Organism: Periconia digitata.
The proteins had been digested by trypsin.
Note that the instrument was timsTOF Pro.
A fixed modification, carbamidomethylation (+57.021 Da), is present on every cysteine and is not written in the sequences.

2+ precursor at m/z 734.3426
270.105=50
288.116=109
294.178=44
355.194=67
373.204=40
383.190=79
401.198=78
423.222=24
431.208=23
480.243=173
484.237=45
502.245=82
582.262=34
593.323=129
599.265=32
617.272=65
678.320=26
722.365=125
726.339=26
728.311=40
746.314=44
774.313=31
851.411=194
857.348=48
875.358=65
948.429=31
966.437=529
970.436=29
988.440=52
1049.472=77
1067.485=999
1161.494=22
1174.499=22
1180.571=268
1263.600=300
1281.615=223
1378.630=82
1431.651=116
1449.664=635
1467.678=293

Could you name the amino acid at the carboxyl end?
Lysine, i.e. K.

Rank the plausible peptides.
* ADTLTDEEIGEFK, very high

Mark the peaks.
mz,ion
270.105,b3-18
288.116,b3
294.178,y2
373.204,a4
383.190,b4-18
401.198,b4
423.222,y3
431.208,DTLT internal
480.243,y4
484.237,b5-18
502.245,b5
582.262,y10-17^2
593.323,y5
599.265,b6-18
617.272,b6
722.365,y6
728.311,b7-18
746.314,b7
851.411,y7
857.348,b8-18
875.358,b8
948.429,y8-18
966.437,y8
970.436,b9-18
988.440,b9
1049.472,y9-18
1067.485,y9
1174.499,b11
1180.571,y10
1263.600,y11-18
1281.615,y11
1378.630,y12-18
1467.678,p

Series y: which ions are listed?
y2, y3, y4, y5, y6, y7, y8, y9, y10 and y11.

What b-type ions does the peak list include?
b3, b4, b5, b6, b7, b8, b9 and b11.